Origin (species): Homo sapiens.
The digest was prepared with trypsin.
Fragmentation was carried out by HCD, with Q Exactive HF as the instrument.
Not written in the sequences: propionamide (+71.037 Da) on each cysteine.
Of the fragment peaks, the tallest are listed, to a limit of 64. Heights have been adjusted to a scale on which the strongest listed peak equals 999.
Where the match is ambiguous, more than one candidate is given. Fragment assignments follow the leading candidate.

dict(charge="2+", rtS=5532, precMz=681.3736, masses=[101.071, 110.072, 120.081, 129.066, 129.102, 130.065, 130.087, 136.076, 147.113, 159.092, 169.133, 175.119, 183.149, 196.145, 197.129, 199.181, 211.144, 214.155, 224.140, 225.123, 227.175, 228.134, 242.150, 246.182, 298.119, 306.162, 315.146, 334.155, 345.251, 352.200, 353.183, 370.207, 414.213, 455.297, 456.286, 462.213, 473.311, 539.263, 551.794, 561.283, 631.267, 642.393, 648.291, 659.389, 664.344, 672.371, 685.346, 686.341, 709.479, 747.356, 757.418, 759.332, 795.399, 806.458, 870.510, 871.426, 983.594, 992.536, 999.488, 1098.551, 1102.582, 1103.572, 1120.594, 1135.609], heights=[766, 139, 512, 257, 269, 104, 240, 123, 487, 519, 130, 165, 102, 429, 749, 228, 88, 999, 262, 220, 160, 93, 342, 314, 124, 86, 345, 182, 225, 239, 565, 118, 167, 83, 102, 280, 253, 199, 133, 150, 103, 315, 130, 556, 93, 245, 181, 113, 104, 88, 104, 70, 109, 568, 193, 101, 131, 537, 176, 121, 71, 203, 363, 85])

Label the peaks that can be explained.
147.113 y1 +K; 246.182 y2 +V; 345.251 y3 +V; 473.311 y4 +Q; 659.389 y5 +W; 806.458 y6 +F; 992.536 y7 +W; 1120.594 y8 +Q; 242.150 b2 +QI; 370.207 b3 +Q; 129.102 y1-H2O; 130.087 y1-NH3; 455.297 y4-H2O; 456.286 y4-NH3; 1103.572 y8-NH3; 224.140 b2-H2O; 225.123 b2-NH3; 352.200 b3-H2O; 353.183 b3-NH3; 539.263 b4-NH3; 685.346 b5-H2O; 871.426 b6-H2O; 999.488 b7-H2O; 1098.551 b8-H2O; 101.071 a1; 214.155 a2; 672.371 p-H2O++; 228.134 int(QV); 306.162 int(WF-CO); 315.146 int(QW); 334.155 int(WF); 414.213 int(WQV); 462.213 int(QWF); 561.283 int(FWQV); 648.291 int(QWFW); 120.081 imm. F; 159.092 imm. W

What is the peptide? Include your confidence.
QIQWFWQVVK
Confidence: firm, 99%
Other contenders: nothing close

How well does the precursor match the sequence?
The calculated m/z is 681.3719, so the error is +2.5 ppm.

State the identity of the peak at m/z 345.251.
It is y3 at m/z 345.251: the last 3 residues (VVK), charge 1+.

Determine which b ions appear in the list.
b2 and b3.